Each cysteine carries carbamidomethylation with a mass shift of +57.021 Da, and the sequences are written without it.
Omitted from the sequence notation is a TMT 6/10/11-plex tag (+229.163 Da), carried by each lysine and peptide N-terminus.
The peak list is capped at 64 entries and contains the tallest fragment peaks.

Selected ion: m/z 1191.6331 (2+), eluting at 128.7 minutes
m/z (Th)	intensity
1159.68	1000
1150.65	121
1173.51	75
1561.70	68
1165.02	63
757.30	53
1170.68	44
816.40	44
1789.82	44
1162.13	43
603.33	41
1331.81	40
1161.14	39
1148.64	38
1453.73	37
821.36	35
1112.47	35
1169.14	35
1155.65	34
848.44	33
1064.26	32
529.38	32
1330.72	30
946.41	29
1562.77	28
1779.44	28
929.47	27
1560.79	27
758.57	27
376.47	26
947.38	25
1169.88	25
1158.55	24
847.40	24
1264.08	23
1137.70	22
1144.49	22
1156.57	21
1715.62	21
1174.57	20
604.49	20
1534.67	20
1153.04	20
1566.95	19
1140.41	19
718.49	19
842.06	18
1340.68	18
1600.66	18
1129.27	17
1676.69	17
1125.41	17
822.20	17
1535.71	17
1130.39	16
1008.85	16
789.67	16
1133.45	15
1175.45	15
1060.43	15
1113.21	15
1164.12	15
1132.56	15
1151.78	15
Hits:
1) MTDIMTEGITIVEDIN(deam)K - very low, 30%
Fragment matches: 1561.70 y12+, 1331.81 y10+, 821.36 b5+, 848.44 y5+, 1562.77 y12+ iso1, 929.47 y6-H2O+, 376.47 y1+, 1144.49 y8-NH3+, 822.20 b5+ iso1

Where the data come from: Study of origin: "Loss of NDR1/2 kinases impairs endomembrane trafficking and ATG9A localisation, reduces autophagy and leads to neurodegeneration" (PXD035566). Origin (species): Mus musculus. Experimental condition: strain: C57BL/6J background; material: hippocampus; time: postnatal day 20; extract: total proteome (phospho-enrichment flow-through), high-pH reversed-phase fraction; tmt mix: 5 control and 5 Ndr1/2 double knockout hippocampi; fraction: high-pH fraction 4. The digestion used trypsin. Precursors were fragmented using CID; instrument: Orbitrap Eclipse. MS2 resolution: low (0.5 m/z tolerance).